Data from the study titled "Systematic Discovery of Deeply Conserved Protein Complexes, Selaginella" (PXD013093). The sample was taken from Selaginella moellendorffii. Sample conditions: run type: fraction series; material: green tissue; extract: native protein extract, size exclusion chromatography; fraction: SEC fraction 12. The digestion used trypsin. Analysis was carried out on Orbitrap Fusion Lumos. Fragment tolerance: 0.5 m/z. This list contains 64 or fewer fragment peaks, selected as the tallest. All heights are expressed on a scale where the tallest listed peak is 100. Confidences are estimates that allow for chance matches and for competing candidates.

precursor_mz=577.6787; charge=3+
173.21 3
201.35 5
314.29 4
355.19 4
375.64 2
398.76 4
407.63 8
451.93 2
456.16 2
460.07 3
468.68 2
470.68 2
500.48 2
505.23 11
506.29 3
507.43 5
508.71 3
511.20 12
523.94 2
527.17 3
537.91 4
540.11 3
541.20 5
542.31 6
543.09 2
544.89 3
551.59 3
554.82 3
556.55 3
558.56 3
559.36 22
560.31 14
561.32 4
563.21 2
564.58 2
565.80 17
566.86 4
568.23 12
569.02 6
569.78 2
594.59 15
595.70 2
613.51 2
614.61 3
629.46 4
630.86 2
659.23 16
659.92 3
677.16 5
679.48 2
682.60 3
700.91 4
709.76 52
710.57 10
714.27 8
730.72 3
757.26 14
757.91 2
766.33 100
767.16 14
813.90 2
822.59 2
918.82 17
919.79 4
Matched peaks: 537.91 (y9++), 594.59 (y10++), 659.23 (y11++), 709.76 (y12++), 766.33 (y13++), 511.20 (y13+++), 822.59 (y14++), 314.29 (b3), 505.23 (y13-H2O+++), 173.21 (a2), 757.26 (y13-H2O++ or y13-NH3++)
Peptide call: SLLTELRPFFAVIPK [99%]
Modified residues: none
Intensity explained: 48%
Observed mass: 1730.014 Da
Residues the ladder does not order: R7-K15